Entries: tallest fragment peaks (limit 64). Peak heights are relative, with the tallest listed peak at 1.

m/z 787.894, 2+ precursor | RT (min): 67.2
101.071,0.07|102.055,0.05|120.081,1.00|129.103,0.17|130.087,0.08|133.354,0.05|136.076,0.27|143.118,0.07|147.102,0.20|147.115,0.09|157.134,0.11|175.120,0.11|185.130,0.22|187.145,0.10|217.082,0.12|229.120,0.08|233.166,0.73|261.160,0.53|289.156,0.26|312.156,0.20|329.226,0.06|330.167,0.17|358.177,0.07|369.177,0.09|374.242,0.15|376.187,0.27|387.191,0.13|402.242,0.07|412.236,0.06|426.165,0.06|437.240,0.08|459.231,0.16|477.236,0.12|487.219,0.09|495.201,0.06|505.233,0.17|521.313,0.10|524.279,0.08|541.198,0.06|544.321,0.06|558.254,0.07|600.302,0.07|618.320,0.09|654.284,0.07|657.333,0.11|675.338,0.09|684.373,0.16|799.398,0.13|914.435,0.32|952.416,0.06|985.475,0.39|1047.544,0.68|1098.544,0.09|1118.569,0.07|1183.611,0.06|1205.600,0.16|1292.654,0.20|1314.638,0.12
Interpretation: FLDTLAN[+0.9840]DYFLNK (99%)
Molecular formula: C74H107N15O23 | Theoretical neutral mass: 1573.7664 Da | From protein: Large ribosomal subunit protein uL29m (MRPL4, P36517) | Position in protein: 179-191 | Taxon: Saccharomyces cerevisiae | Observed mass: 1573.773 Da | Residues whose order the peaks leave open: F1-L2
Ion assignments:
ion	m/z
immonium F	120.081
a2	233.166
b2	261.160
y8	985.475
y7	914.435
b3	376.187
immonium Y	136.076
internal-LA	185.130
internal-LDT-H2O	312.156
y1-H2O	129.103
internal-LDT	330.167
b4-H2O	459.231
y5	684.373
y3	374.242
y6	799.398
b4	477.236
internal-DT	217.082
b11	1314.638
internal-LA-CO	157.134
y4	521.313
y1	147.115
y9	1098.544
internal-LD	229.120
y1-NH3	130.087
y10^2+	600.302
b3-H2O	358.177
internal-N[+0.9840]DYF	541.198
internal-DYF	426.165

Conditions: Organism(s): Saccharomyces cerevisiae. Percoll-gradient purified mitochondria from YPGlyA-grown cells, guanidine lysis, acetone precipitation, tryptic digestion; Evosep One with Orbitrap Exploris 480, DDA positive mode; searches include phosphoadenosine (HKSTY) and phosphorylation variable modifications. Sample conditions: material: mitochondria; genotype: wild type; method: Orbitrap Exploris 480, DDA positive mode. Proteins were subjected to digestion with trypsin. The fragments were produced by HCD.